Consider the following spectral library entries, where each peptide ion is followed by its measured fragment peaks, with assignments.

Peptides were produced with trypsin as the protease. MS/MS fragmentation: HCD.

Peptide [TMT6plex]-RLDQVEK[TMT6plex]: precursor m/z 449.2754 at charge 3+
147.112	3	?
158.127	3	?
179.640	3	?
183.111	7	?
188.158	4	?
193.638	19	b1 2+
201.122	3	?
206.658	12	?
219.145	3	?
220.164	5	?
221.159	3	?
222.155	3	?
230.169	35	cleaved tag
236.183	13	?
247.195	4	?
249.688	3	?
255.167	4	?
258.144	3	?
258.693	5	?
259.185	5	?
271.701	38	?
278.169	4	?
307.191	4	?
307.693	100	b3 2+
316.207	3	?
341.247	4	?
344.248	10	?
357.724	6	?
369.243	19	?
371.722	13	b4 2+
376.273	31	y1
381.226	3	?
386.269	6	b1
407.258	13	?
454.331	6	?
457.251	5	?
459.264	3	?
471.779	5	y6-H2O 2+
482.326	12	b2-NH3
485.776	6	b6 2+
487.303	10	y2-H2O
494.781	12	?
499.353	4	b2
505.315	41	y2
517.361	3	?
558.828	4	?
572.353	3	?
594.848	8	?
596.350	7	?
597.351	43	b3-NH3
604.381	11	y3
614.378	30	b3
697.413	6	?
715.416	6	y4-NH3
725.409	14	b4-NH3
732.441	7	y4
742.435	7	b4
796.481	3	?
813.510	6	?
942.554	3	a6
970.543	4	b6
1031.562	5	?
1035.582	4	?
1037.573	3	?
Certainty: 99%

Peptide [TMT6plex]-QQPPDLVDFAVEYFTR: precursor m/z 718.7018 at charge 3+
110.070	4	?
120.080	61	immonium F
136.075	10	immonium Y
143.117	5	internal AV-CO
158.091	4	y1-NH3
171.111	4	internal AV
175.118	16	y1
185.163	3	?
191.117	3	internal FA-CO
201.122	4	internal DL-CO
213.086	5	internal PD
219.111	5	internal FA
229.117	7	internal DL
230.169	13	cleaved tag
235.106	11	internal DF-CO
243.646	4	?
249.122	3	internal FT
259.138	9	y2-NH3
263.101	7	internal DF
265.117	3	internal EY-CO
269.661	6	?
276.165	7	y2
283.142	4	?
292.172	4	?
293.111	3	internal EY
300.153	4	internal AVE
310.138	25	internal PPD
326.169	3	internal PDL
328.184	3	internal DLV
330.232	5	a1
334.137	9	internal DFA
358.226	26	b1
375.253	7	?
376.273	12	?
395.226	4	?
398.211	6	?
406.206	6	y3-NH3
423.231	5	y3
454.753	3	?
458.289	10	a2
485.281	5	?
486.284	100	b2
489.356	3	?
540.262	3	internal PDLVD
569.267	3	y4-NH3
583.336	4	b3
586.294	26	y4
637.314	17	internal PPDLVD
697.324	4	y5-H2O
700.450	4	?
715.335	29	y5
753.403	3	?
778.386	5	b5-NH3
794.410	4	?
795.413	98	b5
814.402	35	y6
880.501	3	a6
885.439	29	y7
908.496	38	b6
1007.564	4	b7
1032.506	23	y8
1122.590	25	b8
1147.532	31	y9
1246.600	6	y10
Certainty: 99%